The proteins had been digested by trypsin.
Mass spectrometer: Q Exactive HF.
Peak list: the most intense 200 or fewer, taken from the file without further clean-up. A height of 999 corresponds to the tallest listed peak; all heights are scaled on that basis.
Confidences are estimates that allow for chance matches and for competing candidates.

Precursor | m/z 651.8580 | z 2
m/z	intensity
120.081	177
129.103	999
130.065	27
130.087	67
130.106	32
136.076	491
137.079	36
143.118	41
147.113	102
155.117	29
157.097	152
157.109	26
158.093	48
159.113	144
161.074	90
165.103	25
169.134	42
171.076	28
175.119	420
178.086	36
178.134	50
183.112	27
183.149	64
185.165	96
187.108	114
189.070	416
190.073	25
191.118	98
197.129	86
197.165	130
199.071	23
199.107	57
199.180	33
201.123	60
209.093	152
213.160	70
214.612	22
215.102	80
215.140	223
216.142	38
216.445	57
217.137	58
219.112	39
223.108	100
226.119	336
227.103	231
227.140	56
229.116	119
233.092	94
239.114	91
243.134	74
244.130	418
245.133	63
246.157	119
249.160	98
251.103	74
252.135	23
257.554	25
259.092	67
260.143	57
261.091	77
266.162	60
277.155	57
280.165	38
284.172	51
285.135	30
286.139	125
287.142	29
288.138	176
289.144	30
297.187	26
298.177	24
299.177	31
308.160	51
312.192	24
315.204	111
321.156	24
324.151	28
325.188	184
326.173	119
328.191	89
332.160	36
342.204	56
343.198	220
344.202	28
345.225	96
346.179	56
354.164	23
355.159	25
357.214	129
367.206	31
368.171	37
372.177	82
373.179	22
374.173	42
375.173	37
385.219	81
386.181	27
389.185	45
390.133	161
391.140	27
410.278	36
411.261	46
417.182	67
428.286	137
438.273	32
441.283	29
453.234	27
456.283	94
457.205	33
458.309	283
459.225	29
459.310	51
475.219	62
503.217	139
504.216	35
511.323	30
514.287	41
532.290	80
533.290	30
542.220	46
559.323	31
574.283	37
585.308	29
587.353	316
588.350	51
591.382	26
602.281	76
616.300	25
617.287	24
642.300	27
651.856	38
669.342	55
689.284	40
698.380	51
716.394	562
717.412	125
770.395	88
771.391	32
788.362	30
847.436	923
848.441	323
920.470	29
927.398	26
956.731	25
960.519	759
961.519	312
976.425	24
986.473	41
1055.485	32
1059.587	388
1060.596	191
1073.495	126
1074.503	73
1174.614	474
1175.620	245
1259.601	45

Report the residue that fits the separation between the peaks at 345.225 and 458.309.
Spacing 113.084 -> leucine or isoleucine (L/I), residue mass 113.084.

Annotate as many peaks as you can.
175.119 → y1 +R
246.157 → y2 +A
345.225 → y3 +V
458.309 → y4 +I
587.353 → y5 +E
716.394 → y6 +E
847.436 → y7 +M
960.519 → y8 +L
1059.587 → y9 +V
1174.614 → y10 +D
244.130 → b2 +KD
343.198 → b3 +V
456.283 → b4 +L
157.109 → y1-H2O
158.093 → y1-NH3
441.283 → y4-NH3
698.380 → y6-H2O
226.119 → b2-H2O
227.103 → b2-NH3
325.188 → b3-H2O
326.173 → b3-NH3
438.273 → b4-H2O
315.204 → a3
428.286 → a4
651.856 → p²⁺
185.165 → VL-CO internal
187.108 → DV-CO internal
213.160 → VL internal
215.102 → DV internal
215.140 → EI-CO internal
217.137 → LM-CO internal
243.134 → EI internal
245.133 → LM internal
259.092 → EE internal
261.091 → ME internal
342.204 → EIV internal
344.202 → VLM internal
354.164 → EEI-H2O internal
372.177 → EEI internal
374.173 → LME internal
390.133 → MEE internal
459.225 → DVLM internal
503.217 → LMEE internal
216.142 → EI-CO internal M+1
373.179 → EEI internal M+1
391.140 → MEE internal M+1
459.310 → y4 M+1
504.216 → LMEE internal M+1
588.350 → y5 M+1
848.441 → y7 M+1
961.519 → y8 M+1
1060.596 → y9 M+1
1175.620 → y10 M+1

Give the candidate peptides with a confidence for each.
KDVLMEEIVAR (99%)
Probable co-eluting peptide: MGVEIYSVSTDTHFTHK, 3+, precursor 651.31. Ions: y1 147.113, b2 189.070, y2 284.172, b3 288.138, y3 385.219, b4 417.182, y4 532.290, y6 770.395, y8 986.473, y11 1259.601